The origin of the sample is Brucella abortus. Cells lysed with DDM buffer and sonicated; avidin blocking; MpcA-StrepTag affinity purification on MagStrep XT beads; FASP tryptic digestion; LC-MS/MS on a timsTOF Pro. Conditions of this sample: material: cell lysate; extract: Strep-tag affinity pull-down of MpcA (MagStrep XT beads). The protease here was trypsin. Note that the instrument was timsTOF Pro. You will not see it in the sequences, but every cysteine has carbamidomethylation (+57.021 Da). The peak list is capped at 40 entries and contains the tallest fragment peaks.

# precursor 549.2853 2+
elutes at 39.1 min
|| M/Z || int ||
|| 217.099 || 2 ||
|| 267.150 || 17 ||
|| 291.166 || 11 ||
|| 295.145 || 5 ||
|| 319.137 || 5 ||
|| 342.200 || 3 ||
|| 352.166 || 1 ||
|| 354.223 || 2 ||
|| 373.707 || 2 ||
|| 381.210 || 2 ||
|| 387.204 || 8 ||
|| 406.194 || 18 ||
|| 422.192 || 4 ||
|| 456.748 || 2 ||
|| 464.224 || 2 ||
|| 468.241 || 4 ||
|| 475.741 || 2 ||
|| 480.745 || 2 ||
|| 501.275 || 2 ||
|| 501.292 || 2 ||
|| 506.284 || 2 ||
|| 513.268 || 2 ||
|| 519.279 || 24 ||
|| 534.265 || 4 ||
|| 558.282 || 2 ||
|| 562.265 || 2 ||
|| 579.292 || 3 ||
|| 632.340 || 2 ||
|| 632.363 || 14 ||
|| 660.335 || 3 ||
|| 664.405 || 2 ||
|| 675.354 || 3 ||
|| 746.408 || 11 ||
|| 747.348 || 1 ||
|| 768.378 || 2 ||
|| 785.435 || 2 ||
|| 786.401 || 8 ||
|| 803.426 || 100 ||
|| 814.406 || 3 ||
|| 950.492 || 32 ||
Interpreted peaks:
y3 +SGK: 291.17
y4 +D: 406.19
y5 +L: 519.28
y6 +L: 632.36
y7 +N: 746.41
y7^2+: 373.71
y8 +G: 803.43
y9 +F: 950.49
b2 +FF: 295.15
b3 +G: 352.17
b5 +NL: 579.29
y8-17: 786.40
b5-17: 562.27
b6-17: 675.35
a2: 267.15
Candidates:
1. FFGNLLDSGK | 0.99
Modifications: none
Elemental formula: C51H76N12O15
Bond coverage: 7 of 9
Measured neutral mass: 1096.556 Da